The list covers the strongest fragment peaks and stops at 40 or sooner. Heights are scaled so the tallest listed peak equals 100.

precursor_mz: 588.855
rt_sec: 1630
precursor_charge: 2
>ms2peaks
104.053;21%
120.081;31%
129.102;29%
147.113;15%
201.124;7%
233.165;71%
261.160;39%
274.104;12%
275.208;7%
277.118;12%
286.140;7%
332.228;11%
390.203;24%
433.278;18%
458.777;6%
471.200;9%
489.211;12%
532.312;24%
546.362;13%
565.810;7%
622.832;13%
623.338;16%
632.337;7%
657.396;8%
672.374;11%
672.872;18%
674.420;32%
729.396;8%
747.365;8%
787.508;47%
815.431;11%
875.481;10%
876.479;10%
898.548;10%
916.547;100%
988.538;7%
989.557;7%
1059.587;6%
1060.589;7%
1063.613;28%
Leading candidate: LFEIQITGKK
Match confidence: near certain, 99%
Calculated mass: 1175.6914 Da
Share of listed intensity explained: 70%
Bond coverage: 9 of 9
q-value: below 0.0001
Protein's organism: Cellulophaga lytica
Residues the ladder does not order: none
Assignments:
120.081	F immonium
129.102	y1-H2O
147.113	y1
233.165	a2
261.160	b2
275.208	y2
277.118	FE internal
332.228	y3
390.203	b3
433.278	y4
458.777	y8 2+
532.312	y9 2+
546.362	y5
657.396	y6-NH3
674.420	y6
787.508	y7
916.547	y8
1063.613	y9
Probably co-isolated: QAMTGMTGDIVNAAIKDNNEKK (4+), giving b5 489.211, y5 632.337, y6 747.365, y8 988.538, y9 1059.587

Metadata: The study's record names Cellulophaga lytica and Pseudosulfitobacter pseudonitzschiae. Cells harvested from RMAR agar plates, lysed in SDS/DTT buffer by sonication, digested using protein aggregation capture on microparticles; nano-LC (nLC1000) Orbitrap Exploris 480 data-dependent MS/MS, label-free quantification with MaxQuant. The sample: material: cells from agar colonies; medium: RMAR agar (1.2% agar). Proteins were subjected to digestion with trypsin. These are HCD spectra acquired on Orbitrap Exploris 480.